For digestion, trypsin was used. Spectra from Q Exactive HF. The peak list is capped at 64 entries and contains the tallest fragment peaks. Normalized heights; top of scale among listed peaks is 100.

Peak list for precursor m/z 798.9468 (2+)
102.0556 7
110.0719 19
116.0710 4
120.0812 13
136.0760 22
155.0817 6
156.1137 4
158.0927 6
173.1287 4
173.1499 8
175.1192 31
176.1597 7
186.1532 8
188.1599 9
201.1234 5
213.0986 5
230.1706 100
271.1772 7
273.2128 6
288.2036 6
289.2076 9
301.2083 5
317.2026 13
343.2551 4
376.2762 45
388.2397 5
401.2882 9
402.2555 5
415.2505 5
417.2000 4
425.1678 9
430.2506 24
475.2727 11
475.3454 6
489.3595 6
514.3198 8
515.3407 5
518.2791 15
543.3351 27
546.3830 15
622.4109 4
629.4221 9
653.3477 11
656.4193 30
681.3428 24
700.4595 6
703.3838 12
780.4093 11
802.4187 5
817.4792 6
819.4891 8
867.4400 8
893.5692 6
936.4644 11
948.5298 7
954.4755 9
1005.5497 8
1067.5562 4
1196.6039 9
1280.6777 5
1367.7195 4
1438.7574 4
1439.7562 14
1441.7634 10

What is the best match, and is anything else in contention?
{"(tmt)-SSNYVSSLEILR": "secure, 99%"}

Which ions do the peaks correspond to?
102.0556: imm(E), 136.0760: imm(Y), 158.0927: y1-NH3, 175.1192: y1, 230.1706: tag ion, 271.1772: y2-NH3, 288.2036: y2, 289.2076: a1, 317.2026: b1, 401.2882: y3, 417.2000: internal SSLE, 518.2791: b3, 653.3477: a4, 681.3428: b4, 780.4093: b5, 817.4792: y7, 867.4400: b6, 936.4644: b7-H2O, 954.4755: b7, 1067.5562: b8, 1196.6039: b9, 1280.6777: y11

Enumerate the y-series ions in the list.
y1, y2, y3, y7 and y11.

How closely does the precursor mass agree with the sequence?
Calculated m/z 798.9434 implies an error of +4.3 ppm.